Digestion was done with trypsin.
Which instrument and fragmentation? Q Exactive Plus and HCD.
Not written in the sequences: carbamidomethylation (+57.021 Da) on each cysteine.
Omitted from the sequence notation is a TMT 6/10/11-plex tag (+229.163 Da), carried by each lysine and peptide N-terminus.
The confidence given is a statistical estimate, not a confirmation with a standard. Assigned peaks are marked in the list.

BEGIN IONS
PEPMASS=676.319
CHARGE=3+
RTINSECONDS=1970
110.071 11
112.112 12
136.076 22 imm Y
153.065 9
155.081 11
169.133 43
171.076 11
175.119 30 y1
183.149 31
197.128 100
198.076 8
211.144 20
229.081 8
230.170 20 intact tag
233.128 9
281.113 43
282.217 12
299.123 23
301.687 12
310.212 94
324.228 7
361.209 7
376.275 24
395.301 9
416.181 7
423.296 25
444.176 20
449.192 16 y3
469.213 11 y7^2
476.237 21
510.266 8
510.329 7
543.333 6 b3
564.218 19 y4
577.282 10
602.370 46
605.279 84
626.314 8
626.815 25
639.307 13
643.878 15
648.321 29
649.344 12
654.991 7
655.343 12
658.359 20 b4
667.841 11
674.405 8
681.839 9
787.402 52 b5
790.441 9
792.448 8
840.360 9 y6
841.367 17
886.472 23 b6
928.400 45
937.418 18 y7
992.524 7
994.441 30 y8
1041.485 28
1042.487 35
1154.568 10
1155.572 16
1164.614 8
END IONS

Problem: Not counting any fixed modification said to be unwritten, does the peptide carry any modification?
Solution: Yes, list oxidation on M7.

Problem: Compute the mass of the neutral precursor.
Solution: 2025.935 Da, where the mass equals 3 times (m/z − 1.00728).

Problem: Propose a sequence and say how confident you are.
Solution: LAEDEVM[Oxidation]GPYLDNCR
Confidence: near certain

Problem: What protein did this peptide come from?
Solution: pyruvate carboxylase (E8L03_04525, A0ABX6NCB6), residues 560 to 574; it is shared, with other genes numbering 1.

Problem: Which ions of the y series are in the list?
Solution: y1, y3, y4, y6, y7 and y8.

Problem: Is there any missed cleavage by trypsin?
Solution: No missed sites.

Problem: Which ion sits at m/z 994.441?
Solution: m/z 994.441 corresponds to y8, i.e. the last 8 residues (GPYLDNCR), charge 1+.